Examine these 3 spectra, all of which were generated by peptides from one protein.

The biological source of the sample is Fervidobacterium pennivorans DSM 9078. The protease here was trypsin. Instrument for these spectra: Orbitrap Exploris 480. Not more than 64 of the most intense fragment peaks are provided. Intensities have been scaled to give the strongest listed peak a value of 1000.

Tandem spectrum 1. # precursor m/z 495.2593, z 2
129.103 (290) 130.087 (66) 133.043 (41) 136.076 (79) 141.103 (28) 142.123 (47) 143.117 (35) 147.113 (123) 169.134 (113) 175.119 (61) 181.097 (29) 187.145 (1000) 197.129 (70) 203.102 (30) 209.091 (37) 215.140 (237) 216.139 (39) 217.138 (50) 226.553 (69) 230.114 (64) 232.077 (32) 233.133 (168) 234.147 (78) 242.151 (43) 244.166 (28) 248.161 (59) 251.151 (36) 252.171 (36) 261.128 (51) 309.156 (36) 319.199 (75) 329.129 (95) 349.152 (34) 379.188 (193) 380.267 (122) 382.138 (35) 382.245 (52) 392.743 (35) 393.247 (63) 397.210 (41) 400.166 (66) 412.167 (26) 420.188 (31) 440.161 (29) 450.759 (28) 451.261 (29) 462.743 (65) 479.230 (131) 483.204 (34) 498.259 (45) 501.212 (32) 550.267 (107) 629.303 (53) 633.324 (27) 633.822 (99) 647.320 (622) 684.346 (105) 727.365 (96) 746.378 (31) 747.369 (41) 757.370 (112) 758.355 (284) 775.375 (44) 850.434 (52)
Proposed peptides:
1) TLQPAC(cam)ATK, probability 99%
Interpreted peaks:
129.10  y1-H2O
130.09  y1-NH3
133.04  imm(C(cam))
147.11  y1
187.15  a2
197.13  b2-H2O
215.14  b2
232.08  internal AC(cam)
242.15  internal LQ
248.16  y2
319.20  y3
329.13  internal PAC(cam)
379.19  y7-H2O^2
400.17  internal PAC(cam)A
479.23  y4
501.21  internal PAC(cam)AT
550.27  y5
647.32  y6
757.37  y7-H2O
758.36  y7-NH3
775.38  y7

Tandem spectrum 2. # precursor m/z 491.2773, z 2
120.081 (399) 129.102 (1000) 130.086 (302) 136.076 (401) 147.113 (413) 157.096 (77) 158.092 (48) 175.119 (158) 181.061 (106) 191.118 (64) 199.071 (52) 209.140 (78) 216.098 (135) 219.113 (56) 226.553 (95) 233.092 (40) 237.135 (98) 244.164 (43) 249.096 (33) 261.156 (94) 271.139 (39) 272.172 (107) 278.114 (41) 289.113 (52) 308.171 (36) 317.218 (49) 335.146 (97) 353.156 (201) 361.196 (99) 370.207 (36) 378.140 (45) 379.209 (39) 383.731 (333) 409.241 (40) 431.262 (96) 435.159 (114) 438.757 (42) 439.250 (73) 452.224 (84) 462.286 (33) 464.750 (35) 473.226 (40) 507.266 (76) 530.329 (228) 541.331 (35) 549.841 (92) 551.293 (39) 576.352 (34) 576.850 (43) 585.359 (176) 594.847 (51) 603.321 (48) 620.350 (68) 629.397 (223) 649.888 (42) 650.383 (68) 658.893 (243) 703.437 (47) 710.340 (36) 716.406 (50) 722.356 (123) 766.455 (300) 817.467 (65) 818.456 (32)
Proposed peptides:
1) SQHVVNGIK, probability 99%
Interpreted peaks:
129.10  y1-H2O
130.09  y1-NH3
147.11  y1
199.07  b2-NH3
216.10  b2
271.14  internal VNG
317.22  y3
335.15  b3-H2O
353.16  b3
370.21  internal VVNG
383.73  y7^2
431.26  y4
439.25  y8-NH3^2
452.22  b4
530.33  y5
551.29  b5
629.40  y6
722.36  b7
766.46  y7

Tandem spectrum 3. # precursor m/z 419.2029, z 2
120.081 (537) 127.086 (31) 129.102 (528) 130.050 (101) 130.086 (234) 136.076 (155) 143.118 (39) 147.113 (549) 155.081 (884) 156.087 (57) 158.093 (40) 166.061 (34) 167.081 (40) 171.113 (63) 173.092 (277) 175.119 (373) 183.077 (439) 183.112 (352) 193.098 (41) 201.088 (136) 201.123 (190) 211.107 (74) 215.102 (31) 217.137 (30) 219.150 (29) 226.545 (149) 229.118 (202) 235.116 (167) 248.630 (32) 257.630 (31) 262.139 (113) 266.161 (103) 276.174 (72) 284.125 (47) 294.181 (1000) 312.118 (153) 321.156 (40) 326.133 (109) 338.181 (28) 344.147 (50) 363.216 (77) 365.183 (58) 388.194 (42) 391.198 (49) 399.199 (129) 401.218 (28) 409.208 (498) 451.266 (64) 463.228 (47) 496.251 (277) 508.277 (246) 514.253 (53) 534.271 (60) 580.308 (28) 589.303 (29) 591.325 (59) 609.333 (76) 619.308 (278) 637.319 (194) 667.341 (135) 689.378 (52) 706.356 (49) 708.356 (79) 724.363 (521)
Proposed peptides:
1) EAEVDFK, probability 99%
Interpreted peaks:
120.08  imm(F)
129.10  y1-H2O
130.09  y1-NH3
147.11  y1
173.09  a2
183.08  b2-H2O
201.09  b2
201.12  internal EV-CO
211.11  internal EV-H2O
215.10  internal VD
229.12  internal EV
294.18  y2
312.12  b3-H2O
326.13  internal EVD-H2O
344.15  internal EVD
391.20  y3-H2O
409.21  y3
508.28  y4
619.31  y5-H2O
637.32  y5
708.36  y6

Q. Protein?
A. Hydrogenase, Fe-only (Ferpe_0291, H9UA89).

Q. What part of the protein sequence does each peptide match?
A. TLQPACATK (57-65), SQHVVNGIK (364-372), EAEVDFK (455-461).

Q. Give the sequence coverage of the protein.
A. The peptides cover 25 of the 583 residues, i.e. 4%.